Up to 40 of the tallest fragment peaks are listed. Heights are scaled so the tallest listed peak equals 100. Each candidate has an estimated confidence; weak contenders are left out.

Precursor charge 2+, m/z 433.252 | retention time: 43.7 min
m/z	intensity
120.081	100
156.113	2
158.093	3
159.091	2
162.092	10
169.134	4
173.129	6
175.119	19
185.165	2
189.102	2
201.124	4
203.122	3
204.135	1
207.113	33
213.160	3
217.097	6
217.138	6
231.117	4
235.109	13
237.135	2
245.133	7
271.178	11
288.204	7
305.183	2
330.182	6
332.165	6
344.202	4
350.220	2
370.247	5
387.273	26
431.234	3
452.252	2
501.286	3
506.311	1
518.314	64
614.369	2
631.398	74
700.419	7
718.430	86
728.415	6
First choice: FSLMVLR (prob. 99%)
Calculated mass: 864.4891 Da
Protein match: Cytochrome P450 2C70 (Cyp2c70, Q91W64)
Location: 126-132
Organism: Mus musculus
Neutral mass: 864.489 Da
Peaks accounted for:
* 175.119 = y1+
* 288.204 = y2+
* 387.273 = y3+
* 518.314 = y4+
* 631.398 = y5+
* 718.430 = y6+
* 235.109 = b2+
* 158.093 = y1-NH3+
* 271.178 = y2-NH3+
* 370.247 = y3-NH3+
* 501.286 = y4-NH3+
* 614.369 = y5-NH3+
* 700.419 = y6-H2O+
* 217.097 = b2-H2O+
* 330.182 = b3-H2O+
* 207.113 = a2+
* 173.129 = int. SL-CO
* 185.165 = int. VL-CO
* 201.124 = int. SL
* 203.122 = int. MV-CO
* 213.160 = int. VL
* 217.138 = int. LM-CO
* 231.117 = int. MV
* 245.133 = int. LM
* 332.165 = int. SLM
* 344.202 = int. LMV
* 431.234 = int. SLMV
* 120.081 = Imm-F

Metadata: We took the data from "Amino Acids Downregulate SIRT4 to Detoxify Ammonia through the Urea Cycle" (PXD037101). Derived from Mus musculus. Sample details: material: liver; extract: carbamyl-lysine peptide immunoenrichment. The enzyme used for digestion was trypsin. These are HCD spectra acquired on Orbitrap Fusion Lumos.